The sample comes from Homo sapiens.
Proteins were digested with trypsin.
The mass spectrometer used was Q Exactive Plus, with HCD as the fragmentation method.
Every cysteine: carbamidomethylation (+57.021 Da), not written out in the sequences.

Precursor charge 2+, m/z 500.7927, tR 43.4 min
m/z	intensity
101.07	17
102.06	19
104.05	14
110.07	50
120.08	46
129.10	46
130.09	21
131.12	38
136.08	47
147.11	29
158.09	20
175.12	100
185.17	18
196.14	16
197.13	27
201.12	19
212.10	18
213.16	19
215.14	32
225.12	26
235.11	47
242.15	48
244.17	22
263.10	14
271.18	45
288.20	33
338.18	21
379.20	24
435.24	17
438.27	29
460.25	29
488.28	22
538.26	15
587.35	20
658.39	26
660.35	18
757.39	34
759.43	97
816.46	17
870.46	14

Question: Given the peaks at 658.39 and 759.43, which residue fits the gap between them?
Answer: The interval measures 101.04 and matches threonine (T), residue mass 101.05.

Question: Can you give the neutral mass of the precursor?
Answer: That works out to 999.571 Da: (m/z − 1.00728) × 2.

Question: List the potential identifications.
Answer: LQTAVAELR
Confidence in the match: firm
Also possible: n/a

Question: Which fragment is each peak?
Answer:
* 101.07 = immonium Q
* 102.06 = immonium E
* 158.09 = y1-NH3
* 175.12 = y1
* 225.12 = b2-NH3
* 242.15 = b2
* 271.18 = y2-NH3
* 288.20 = y2
* 435.24 = y8-H2O^2
* 488.28 = y4
* 587.35 = y5
* 658.39 = y6
* 759.43 = y7
* 870.46 = y8-NH3

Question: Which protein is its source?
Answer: Galactose-3-O-sulfotransferase 4 (GAL3ST4, Q96RP7), residues 389 to 397.